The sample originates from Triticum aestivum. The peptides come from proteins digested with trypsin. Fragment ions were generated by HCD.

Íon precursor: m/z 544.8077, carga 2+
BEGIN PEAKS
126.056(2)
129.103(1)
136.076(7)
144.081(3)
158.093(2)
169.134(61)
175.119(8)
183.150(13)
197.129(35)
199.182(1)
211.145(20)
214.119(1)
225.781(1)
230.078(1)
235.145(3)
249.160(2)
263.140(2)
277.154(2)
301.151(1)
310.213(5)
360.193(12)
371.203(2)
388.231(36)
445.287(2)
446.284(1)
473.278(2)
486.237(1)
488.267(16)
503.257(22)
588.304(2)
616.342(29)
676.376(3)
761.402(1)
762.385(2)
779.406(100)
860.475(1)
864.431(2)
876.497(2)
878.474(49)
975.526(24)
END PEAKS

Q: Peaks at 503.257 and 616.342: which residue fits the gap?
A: Spacing 113.085 -> leucine or isoleucine (L/I), residue mass 113.084.

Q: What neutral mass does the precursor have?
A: Multiplying (m/z − 1.00728) by 2 gives a neutral mass of 1087.601 Da.

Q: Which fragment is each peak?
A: [(175.119, "y(1) +R"), (388.231, "y(4) +GGV"), (503.257, "y(5) +D"), (616.342, "y(6) +L"), (779.406, "y(7) +Y"), (878.474, "y(8) +V"), (975.526, "y(9) +P"), (488.267, "y(9)^2"), (211.145, "b(2) +IP"), (310.213, "b(3) +V"), (473.278, "b(4) +Y"), (158.093, "y(1)-17"), (371.203, "y(4)-17"), (761.402, "y(7)-18"), (762.385, "y(7)-17"), (183.150, "a(2)"), (169.134, "internal PV-28"), (197.129, "internal PV"), (214.119, "internal GGV"), (230.078, "internal DGG"), (235.145, "internal VY-28"), (249.160, "internal YL-28"), (263.140, "internal VY"), (277.154, "internal YL"), (360.193, "internal PVY"), (588.304, "internal PVYLD"), (136.076, "Imm-Y")]

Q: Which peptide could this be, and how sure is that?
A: IPVYLDGGVR, near certain, 99%

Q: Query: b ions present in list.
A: b2, b3 and b4.

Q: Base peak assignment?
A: m/z 779.406 represents y(7), namely the last 7 residues (YLDGGVR), charge 1+.

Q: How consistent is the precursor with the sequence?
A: Theory gives m/z 544.8086; the error is then -1.6 ppm.

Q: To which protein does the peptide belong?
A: (S)-2-hydroxy-acid oxidase (LOC123113580, A0A3B6LUD5), residues 282 to 291; it is shared, with other genes numbering 2.